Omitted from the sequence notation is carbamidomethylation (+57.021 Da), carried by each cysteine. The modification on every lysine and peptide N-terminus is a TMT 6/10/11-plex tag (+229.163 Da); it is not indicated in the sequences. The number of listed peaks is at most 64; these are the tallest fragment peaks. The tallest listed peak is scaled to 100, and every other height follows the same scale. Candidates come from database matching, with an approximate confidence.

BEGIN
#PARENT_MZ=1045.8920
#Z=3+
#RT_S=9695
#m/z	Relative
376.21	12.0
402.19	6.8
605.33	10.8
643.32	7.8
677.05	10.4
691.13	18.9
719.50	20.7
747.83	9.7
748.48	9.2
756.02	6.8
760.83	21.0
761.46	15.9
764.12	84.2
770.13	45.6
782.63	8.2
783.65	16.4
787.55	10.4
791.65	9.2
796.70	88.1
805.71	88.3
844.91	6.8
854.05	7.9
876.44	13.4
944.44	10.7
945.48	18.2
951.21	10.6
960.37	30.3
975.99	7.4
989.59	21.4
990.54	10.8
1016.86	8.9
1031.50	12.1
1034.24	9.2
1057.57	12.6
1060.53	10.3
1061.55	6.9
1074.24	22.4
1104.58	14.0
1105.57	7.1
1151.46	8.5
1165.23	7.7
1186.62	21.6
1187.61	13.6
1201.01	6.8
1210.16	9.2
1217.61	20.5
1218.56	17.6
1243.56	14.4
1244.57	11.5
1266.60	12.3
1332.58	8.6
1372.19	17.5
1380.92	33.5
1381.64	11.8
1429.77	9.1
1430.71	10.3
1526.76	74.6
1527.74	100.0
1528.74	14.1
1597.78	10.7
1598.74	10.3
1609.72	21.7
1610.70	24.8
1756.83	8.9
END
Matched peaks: 376.21 (y1), 605.33 (y3), 876.44 (y6), 989.59 (y7), 1104.58 (y8), 1217.61 (y9), 1332.58 (y10), 1429.77 (y11), 1526.76 (y12), 764.12 (y12++), 1597.78 (y13), 975.99 (y17++), 402.19 (b2), 643.32 (b4), 944.44 (b7), 1057.57 (b8), 1186.62 (b9), 1243.56 (b10), 691.13 (b11++), 719.50 (b12++), 770.13 (b13++), 1609.72 (b14), 805.71 (b14++), 854.05 (b15++), 960.37 (b17++), 1016.86 (b18++), 1074.24 (b19++), 1266.60 (b23++), 1380.92 (b25++), 760.83 (b13-H2O++), 844.91 (b15-H2O++), 1165.23 (b21-H2O++), 1031.50 (y18-NH3++ or y18-H2O++), 1372.19 (b25-NH3++ or b25-H2O++), 990.54 (y7 isotope), 1105.57 (y8 isotope), 1187.61 (b9 isotope), 1218.56 (y9 isotope), 1244.57 (b10 isotope), 1598.74 (y13 isotope), 1610.70 (b14 isotope)
Proposed sequence: GDLQSTLLEGHGTAPPDLDLSAINDK
Assignment confidence: 99%
Modifications: only the fixed ones
Calculated mass: 3134.6501 Da
Mass error: +1.3 ppm
Backbone bonds with an ion: 18 of 25
Taxon: Homo sapiens
Observed mass: 3134.654 Da
Order taken from the database: G1-D2, L3-Q4, S5-L7, S21-I23, N24-D25

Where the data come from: Species of origin: Homo sapiens. Digest: trypsin. Setup: Orbitrap Fusion Lumos, CID. The fragment scans are low resolution (about ±0.5 m/z).